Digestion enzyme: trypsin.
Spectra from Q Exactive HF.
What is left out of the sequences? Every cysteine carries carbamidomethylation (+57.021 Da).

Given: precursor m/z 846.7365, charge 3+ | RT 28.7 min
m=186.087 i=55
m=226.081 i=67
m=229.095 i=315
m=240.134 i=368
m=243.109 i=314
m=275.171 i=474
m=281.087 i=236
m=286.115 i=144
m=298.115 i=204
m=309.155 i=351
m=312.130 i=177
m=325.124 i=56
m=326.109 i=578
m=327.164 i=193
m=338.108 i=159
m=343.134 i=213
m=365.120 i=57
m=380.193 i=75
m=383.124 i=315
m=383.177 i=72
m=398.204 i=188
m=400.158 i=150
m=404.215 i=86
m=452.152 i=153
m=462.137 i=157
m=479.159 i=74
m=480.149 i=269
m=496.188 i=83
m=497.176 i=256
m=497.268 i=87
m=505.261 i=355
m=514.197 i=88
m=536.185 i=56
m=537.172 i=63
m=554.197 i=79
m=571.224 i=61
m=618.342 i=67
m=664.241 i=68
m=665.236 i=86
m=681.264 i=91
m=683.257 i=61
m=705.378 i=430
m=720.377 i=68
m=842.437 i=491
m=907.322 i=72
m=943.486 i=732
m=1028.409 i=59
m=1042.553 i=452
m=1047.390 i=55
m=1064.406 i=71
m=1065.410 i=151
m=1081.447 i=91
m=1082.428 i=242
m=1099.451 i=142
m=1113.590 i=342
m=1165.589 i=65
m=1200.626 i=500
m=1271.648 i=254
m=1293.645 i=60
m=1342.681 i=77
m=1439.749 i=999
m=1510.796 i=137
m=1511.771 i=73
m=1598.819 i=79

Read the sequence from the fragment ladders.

The precursor at m/z 846.7365, charge 3+, has a neutral mass of 2537.188 Da.

y ions, from the C-terminus, starting at water plus a proton (19.018):
y? 275.171: +256.153 = a gap that could be K + Q
y? 404.215: +129.044 = E
y? 505.261: +101.046 = T
y? 618.342: +113.081 = L/I
y? 705.378: +87.036 = S
y? 842.437: +137.059 = H
y? 943.486: +101.049 = T
y? 1042.553: +99.067 = V
y? 1113.590: +71.037 = A
y? 1200.626: +87.036 = S
y? 1271.648: +71.022 = A
y? 1342.681: +71.033 = A
y? 1439.749: +97.068 = P
y? 1510.796: +71.047 = A
Spacing between the final y ion and MH+: 1027.40 = unidentified residues

For the b series, read from the N-terminus and start from a proton (1.007):
b? 229.095: +228.088 = a gap that could be M + P, or N + N
b? 343.134: +114.039 = N
b? 400.158: +57.024 = G
b? 514.197: +114.039 = N
b? 571.224: +57.027 = G
b? 1028.409: +457.185 = unidentified residues
b? 1099.451: +71.042 = A

Result: <228.088>NGNG<457.185>APAASAVTHSLTE<256.153>, incomplete where a mass is shown. Mass does not tell L from I, so L stands for either.

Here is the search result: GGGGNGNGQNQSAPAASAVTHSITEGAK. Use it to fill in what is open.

GGGG accounts for the 228.088 gap (calc. 228.086).
QNQS accounts for the 457.185 gap (calc. 457.192).
GAK accounts for the 256.153 gap (calc. 256.154).
Total: 2537.185 Da calculated, 2537.188 Da from the precursor.

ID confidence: very high
Fragment ions: 186.087 (internal-GQ), 229.095 (b4+), 240.134 (internal-APA), 243.109 (internal-QN), 275.171 (y3+), 286.115 (internal-NGN), 325.124 (b5-H2O+), 326.109 (b5-NH3+), 327.164 (internal-SAPA), 343.134 (b5+), 383.124 (b6-NH3+), 398.204 (internal-PAASA), 400.158 (b6+), 404.215 (y4+), 496.188 (b7-H2O+), 497.176 (b7-NH3+), 505.261 (y5+), 514.197 (b7+), 554.197 (b8-NH3+), 571.224 (b8+), 618.342 (y6+), 681.264 (b9-H2O+), 705.378 (y7+), 720.377 (y15++), 842.437 (y8+), 943.486 (y9+), 1028.409 (b12+), 1042.553 (y10+), 1081.447 (b13-H2O+), 1082.428 (b13-NH3+), 1099.451 (b13+), 1113.590 (y11+), 1200.626 (y12+), 1271.648 (y13+), 1342.681 (y14+), 1439.749 (y15+), 1510.796 (y16+)